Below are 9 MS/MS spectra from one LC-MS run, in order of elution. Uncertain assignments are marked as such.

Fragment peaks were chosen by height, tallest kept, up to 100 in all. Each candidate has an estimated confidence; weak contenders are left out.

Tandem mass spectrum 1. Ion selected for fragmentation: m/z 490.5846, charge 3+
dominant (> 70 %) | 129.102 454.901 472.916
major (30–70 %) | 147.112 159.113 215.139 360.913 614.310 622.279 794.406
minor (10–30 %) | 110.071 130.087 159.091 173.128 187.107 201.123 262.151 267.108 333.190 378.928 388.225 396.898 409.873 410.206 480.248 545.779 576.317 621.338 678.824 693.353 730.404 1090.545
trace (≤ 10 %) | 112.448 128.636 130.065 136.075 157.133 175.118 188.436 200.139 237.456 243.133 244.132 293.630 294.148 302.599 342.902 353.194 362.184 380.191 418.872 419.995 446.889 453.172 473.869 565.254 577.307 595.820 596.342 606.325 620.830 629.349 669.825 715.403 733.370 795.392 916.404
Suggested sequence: IEHGEEAKGSVWK (99%)
Chemical formula: C65H100N18O21
Monoisotopic mass: 1468.7310 Da
Protein: Lyase (BATR1942_08790, A0ABM5LXT6)
Position in protein: 354-366
Species: Bacillus atrophaeus
Identified fragments: y_1 = 147.112; y_2 = 333.190; y_5 = 576.317; y_7(2+) = 388.225; y_10 = 1090.545; y_10(2+) = 545.779; y_11(2+) = 614.310; y_11(3+) = 409.873; y_12(2+) = 678.824; b_2 = 243.133; b_3 = 380.191; y_1-H2O = 129.102; y_1-NH3 = 130.087; y_12-H2O(2+) = 669.825; b_3-H2O = 362.184; a_2 = 215.139; EHGE internal = 453.172; Imm-H = 110.071; Imm-W = 159.091; y_11(3+)+i = 410.206

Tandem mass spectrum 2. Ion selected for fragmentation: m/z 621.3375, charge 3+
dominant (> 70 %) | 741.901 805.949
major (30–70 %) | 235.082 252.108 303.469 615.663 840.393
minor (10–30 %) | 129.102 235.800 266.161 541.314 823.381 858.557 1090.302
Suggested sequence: NHKGGLIATLPGRNEER (60%)
Identified fragments: y_14(2+) = 741.901; y_15(2+) = 805.949; b_2 = 252.108; y_7-NH3 = 840.393; b_2-NH3 = 235.082; p-NH3(3+) = 615.663; HK internal = 266.161

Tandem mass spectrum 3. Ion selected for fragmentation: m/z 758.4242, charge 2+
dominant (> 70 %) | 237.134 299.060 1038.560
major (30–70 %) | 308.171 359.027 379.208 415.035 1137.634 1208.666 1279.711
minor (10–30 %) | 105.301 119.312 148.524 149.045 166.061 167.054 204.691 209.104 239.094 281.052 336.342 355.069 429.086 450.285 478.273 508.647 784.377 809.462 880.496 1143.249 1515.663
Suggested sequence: VHAAVSAAVEHVAVR (90%)
Chemical formula: C66H110N22O19
Monoisotopic mass: 1514.8318 Da
Protein: NAD-dependent malic enzyme (Conversion of malate into pyruvate) (BATR1942_10060, A0ABN3ZAC8)
Position in protein: 422-436
Species: Bacillus atrophaeus
Identified fragments: y_7 = 809.462; y_8 = 880.496; y_10 = 1038.560; y_11 = 1137.634; y_12 = 1208.666; y_13 = 1279.711; b_2 = 237.134; b_3 = 308.171; b_4 = 379.208; b_5 = 478.273; HA internal = 209.104

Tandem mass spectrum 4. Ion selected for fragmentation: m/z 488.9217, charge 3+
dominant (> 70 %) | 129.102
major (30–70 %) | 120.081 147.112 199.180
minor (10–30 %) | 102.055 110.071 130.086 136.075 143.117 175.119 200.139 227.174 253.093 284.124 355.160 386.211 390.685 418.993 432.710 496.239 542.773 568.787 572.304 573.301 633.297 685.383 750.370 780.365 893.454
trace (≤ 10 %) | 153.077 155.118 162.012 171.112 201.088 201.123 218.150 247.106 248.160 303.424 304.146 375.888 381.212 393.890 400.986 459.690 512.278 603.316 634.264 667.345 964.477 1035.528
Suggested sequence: KAETAAIFHDYAK (99%)
Chemical formula: C67H101N17O20
Monoisotopic mass: 1463.7409 Da
Protein: bis(5'-nucleosyl)-tetraphosphatase (symmetrical) (BATR1942_11135, A0ABM5LZ88)
Position in protein: 42-54
Species: Bacillus atrophaeus
Identified fragments: y_1 = 147.112; y_2 = 218.150; y_3 = 381.212; y_4 = 496.239; y_5 = 633.297; y_6 = 780.365; y_6(2+) = 390.685; y_7 = 893.454; y_8 = 964.477; y_9 = 1035.528; y_10(2+) = 568.787; b_2 = 200.139; b_6 = 572.304; b_7 = 685.383; b_10(2+) = 542.773; y_1-H2O = 129.102; y_1-NH3 = 130.086; y_2-NH3 = 201.123; AE internal = 201.088; HD internal = 253.093; Imm-E = 102.055; Imm-H = 110.071; Imm-F = 120.081; Imm-Y = 136.075

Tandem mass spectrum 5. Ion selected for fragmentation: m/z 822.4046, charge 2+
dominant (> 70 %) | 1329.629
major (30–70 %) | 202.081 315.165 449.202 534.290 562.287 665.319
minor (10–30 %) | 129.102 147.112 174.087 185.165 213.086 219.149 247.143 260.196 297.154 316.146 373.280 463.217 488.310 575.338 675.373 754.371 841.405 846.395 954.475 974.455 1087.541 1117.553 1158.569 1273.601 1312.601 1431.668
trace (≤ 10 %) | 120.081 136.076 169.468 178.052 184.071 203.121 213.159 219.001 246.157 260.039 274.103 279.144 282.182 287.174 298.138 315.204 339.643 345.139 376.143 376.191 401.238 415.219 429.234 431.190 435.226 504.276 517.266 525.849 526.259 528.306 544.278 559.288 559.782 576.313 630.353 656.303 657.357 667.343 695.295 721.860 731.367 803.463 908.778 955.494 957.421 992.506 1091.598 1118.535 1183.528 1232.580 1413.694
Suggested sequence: NSLPDYLSSYKNDK (90%)
Chemical formula: C72H110N18O26
Monoisotopic mass: 1642.7839 Da
Protein: Iron-siderophore ABC transporter (Binding lipoprotein) (BATR1942_20615, A0ABM5M4E2)
Position in protein: 83-96
Species: Bacillus atrophaeus
Identified fragments: y_1 = 147.112; y_4 = 504.276; y_5 = 667.343; y_6 = 754.371; y_7 = 841.405; y_9 = 1117.553; y_10 = 1232.580; y_11 = 1329.629; y_11(2+) = 665.319; y_12(2+) = 721.860; b_2 = 202.081; b_3 = 315.165; y_1-H2O = 129.102; y_11-NH3 = 1312.601; b_2-H2O = 184.071; b_3-H2O = 297.154; b_3-NH3 = 298.138; a_2 = 174.087; a_3 = 287.174; Imm-Y = 136.076
Probable second peptide in the scan: VISADALQDQEEVAR (2+, m/z 822.42): b_2 = 213.159; y_2 = 246.157; y_6 = 731.367; y_7 = 846.395; y_8 = 974.455; y_9 = 1087.541; y_10 = 1158.569; y_11 = 1273.601; y_13 = 1431.668

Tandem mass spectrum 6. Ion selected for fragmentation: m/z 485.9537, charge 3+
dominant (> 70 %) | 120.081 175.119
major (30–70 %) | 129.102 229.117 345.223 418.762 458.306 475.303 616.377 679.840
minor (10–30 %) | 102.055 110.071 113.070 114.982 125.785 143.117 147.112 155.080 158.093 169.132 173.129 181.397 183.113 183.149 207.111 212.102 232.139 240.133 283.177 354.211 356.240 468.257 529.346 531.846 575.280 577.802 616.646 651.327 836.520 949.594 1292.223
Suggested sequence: RKPMIIPIIM(ox)EV (80%)
Identified fragments: b_7 = 836.520; b_7(2+) = 418.762; b_8 = 949.594; b_8(2+) = 475.303; b_9(2+) = 531.846; y_2-H2O = 229.117; Imm-E = 102.055

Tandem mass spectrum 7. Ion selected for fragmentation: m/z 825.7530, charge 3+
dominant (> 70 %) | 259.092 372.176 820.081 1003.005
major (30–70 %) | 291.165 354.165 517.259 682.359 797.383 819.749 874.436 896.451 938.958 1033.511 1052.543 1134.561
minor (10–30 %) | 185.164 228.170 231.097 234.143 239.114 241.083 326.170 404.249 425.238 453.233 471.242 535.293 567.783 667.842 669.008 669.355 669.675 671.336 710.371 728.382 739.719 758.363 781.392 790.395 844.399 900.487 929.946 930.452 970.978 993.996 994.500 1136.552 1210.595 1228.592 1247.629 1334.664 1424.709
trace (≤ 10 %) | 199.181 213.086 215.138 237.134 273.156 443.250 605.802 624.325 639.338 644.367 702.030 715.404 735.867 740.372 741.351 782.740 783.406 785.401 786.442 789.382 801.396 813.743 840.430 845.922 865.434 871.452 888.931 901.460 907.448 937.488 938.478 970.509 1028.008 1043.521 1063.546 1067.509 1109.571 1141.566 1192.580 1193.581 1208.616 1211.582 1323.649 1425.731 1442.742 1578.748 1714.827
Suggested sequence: EELVKEGLNESITHVDFMIGSK (99%)
Chemical formula: C108H175N27O37S
Monoisotopic mass: 2474.2363 Da
Protein: Aminopeptidase (BATR1942_04990, A0ABM5LW09)
Position in protein: 365-386
Species: Bacillus atrophaeus
Identified fragments: y_2 = 234.143; y_3 = 291.165; y_4 = 404.249; y_5 = 535.293; y_6 = 682.359; y_7 = 797.383; y_8 = 896.451; y_9 = 1033.511; y_9(2+) = 517.259; y_10 = 1134.561; y_10(2+) = 567.783; y_11 = 1247.629; y_11(2+) = 624.325; y_12 = 1334.664; y_12(2+) = 667.842; y_14(2+) = 789.382; y_15(2+) = 845.922; y_16(2+) = 874.436; y_17(2+) = 938.958; y_18(2+) = 1003.005; y_19(2+) = 1052.543; y_19(3+) = 702.030; y_20(3+) = 739.719; y_21(3+) = 782.740; b_2 = 259.092; b_3 = 372.176; b_4 = 471.242; b_6 = 728.382; b_7 = 785.401; b_10 = 1141.566; b_11 = 1228.592; b_12(2+) = 671.336; b_13 = 1442.742; b_14(2+) = 790.395; b_17(2+) = 970.978; y_3-H2O = 273.156; y_16-H2O(2+) = 865.434; y_17-H2O(2+) = 929.946; y_17-NH3(2+) = 930.452; y_18-H2O(2+) = 993.996; y_18-NH3(2+) = 994.500; y_19-H2O(2+) = 1043.521; b_2-H2O = 241.083; b_3-H2O = 354.165; b_4-H2O = 453.233; b_6-H2O = 710.371; b_11-H2O = 1210.595; b_11-NH3 = 1211.582; b_11-H2O(2+) = 605.802; b_13-H2O = 1424.709; b_14-H2O(2+) = 781.392; b_16-NH3(2+) = 888.931; a_2 = 231.097; a_4 = 443.250; p-H2O(3+) = 819.749; p-NH3(3+) = 820.081; IT internal = 215.138; VK internal = 228.170; HV internal = 237.134; TH internal = 239.114

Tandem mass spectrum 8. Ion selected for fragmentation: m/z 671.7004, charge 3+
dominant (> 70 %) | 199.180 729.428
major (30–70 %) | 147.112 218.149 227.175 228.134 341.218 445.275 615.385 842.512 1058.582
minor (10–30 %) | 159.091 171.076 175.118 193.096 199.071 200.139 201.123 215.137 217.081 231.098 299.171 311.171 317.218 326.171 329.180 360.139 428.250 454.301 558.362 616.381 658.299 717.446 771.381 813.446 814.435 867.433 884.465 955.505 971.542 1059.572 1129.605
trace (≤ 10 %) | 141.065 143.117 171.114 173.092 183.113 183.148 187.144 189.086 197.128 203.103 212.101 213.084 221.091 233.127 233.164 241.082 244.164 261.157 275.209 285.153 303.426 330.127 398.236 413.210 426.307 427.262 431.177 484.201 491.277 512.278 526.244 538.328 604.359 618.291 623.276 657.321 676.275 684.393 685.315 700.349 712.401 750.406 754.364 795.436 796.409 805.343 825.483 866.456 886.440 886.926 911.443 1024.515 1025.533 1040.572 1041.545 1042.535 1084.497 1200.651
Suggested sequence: LINITEEAASELNGIQVAK (99%)
Chemical formula: C87H149N23O31
Monoisotopic mass: 2012.0790 Da
Protein: 5'-methylthioadenosine/S-adenosylhomocysteine nucleosidase (mtnN, A0ABM5LZJ8)
Position in protein: 125-143
Species: Bacillus atrophaeus
Identified fragments: y_1 = 147.112; y_2 = 218.149; y_3 = 317.218; y_4 = 445.275; y_5 = 558.362; y_6 = 615.385; y_7 = 729.428; y_8 = 842.512; y_9 = 971.542; y_10 = 1058.582; y_11 = 1129.605; y_12 = 1200.651; b_2 = 227.175; b_3 = 341.218; b_4 = 454.301; b_6 = 684.393; b_7 = 813.446; b_8 = 884.465; b_9 = 955.505; b_10 = 1042.535; y_2-H2O = 200.139; y_2-NH3 = 201.123; y_4-H2O = 427.262; y_4-NH3 = 428.250; y_7-NH3 = 712.401; y_8-NH3 = 825.483; y_10-H2O = 1040.572; y_10-NH3 = 1041.545; y_15-H2O(2+) = 771.381; b_5-NH3 = 538.328; b_7-H2O = 795.436; b_7-NH3 = 796.409; b_8-H2O = 866.456; b_8-NH3 = 867.433; b_10-H2O = 1024.515; b_10-NH3 = 1025.533; a_2 = 199.180; a_4 = 426.307; GI-CO internal = 143.117; GI internal = 171.114; IT-CO internal = 187.144; SE-CO internal = 189.086; IT-H2O internal = 197.128; SE-H2O internal = 199.071; TE-CO internal = 203.103; TE-H2O internal = 213.084; IT internal = 215.137; SE internal = 217.081; IN internal = 228.134; TE internal = 231.098; LNG internal = 285.153; GIQ internal = 299.171; NIT-H2O internal = 311.171; NIT internal = 329.180; EEA internal = 330.127; TEE internal = 360.139; LNGI internal = 398.236; NGIQ internal = 413.210; TEEA internal = 431.177

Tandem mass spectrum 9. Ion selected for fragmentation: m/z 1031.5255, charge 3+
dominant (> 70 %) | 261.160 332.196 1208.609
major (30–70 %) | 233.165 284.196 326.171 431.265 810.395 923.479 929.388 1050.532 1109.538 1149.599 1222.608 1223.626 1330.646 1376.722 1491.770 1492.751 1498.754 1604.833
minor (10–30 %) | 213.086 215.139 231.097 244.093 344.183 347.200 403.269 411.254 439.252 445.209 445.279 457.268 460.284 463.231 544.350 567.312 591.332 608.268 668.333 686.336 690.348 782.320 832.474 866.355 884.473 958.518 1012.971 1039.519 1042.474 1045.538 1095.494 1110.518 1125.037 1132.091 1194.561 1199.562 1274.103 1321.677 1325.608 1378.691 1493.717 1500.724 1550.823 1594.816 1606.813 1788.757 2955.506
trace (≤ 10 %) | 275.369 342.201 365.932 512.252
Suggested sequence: KISELAGGQPWIDQAPVFLLFC(cam)ADFNR (60%)
Identified fragments: y_6 = 782.320; y_7 = 929.388; y_8 = 1042.474; y_12 = 1498.754; b_9 = 884.473; b_15 = 1594.816; b_11-H2O = 1149.599; b_13-NH3 = 1378.691
Probable second peptide in the scan: ETILIDGGLVSMQLMLTAR (2+, m/z 1031.06): b_2 = 231.097; y_3 = 347.200; y_4 = 460.284; y_9 = 1050.532; y_15 = 1604.833

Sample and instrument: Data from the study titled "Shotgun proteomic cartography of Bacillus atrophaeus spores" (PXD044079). The biological material was derived from Bacillus atrophaeus ATCC 9372. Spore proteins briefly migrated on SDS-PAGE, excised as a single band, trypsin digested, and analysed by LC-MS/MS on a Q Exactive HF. Protease used: trypsin. MS/MS acquired on Q Exactive HF.